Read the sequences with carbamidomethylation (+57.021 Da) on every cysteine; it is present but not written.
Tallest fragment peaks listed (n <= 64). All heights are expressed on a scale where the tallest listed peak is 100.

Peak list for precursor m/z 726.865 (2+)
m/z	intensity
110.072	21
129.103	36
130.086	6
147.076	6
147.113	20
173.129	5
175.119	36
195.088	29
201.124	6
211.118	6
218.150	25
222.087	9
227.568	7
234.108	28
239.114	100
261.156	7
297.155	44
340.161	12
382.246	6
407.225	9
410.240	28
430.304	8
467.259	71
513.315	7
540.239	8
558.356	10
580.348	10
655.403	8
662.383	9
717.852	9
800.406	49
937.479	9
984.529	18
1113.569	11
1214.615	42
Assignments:
175.119 y1 +R
800.406 y6
984.529 y8 +AI
1113.569 y9 +E
1214.615 y10 +T
239.114 b2 +TH
340.161 b3 +T
540.239 b5 +EA
211.118 a2
110.072 immonium H
Best hit: THTEAIPYEVHR (very strong)
Modified residues: none | Chemical formula: C64H97N19O20 | Theoretical neutral mass: 1451.7157 Da | Explained intensity: 42% | Cleavages seen: 6 of 11 | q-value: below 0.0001 | Source protein: Acetyltransferase, GNAT family (MXAN_5465, Q1D165) | Location: 3-14 | Measured neutral mass: 1451.715 Da

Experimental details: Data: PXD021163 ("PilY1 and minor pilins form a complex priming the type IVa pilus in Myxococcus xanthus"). Species sampled: Myxococcus xanthus DK 1622. Sample conditions: strain: DK1622 derivative. Proteins were digested with trypsin. The mass spectrometer used for acquisition was Q Exactive.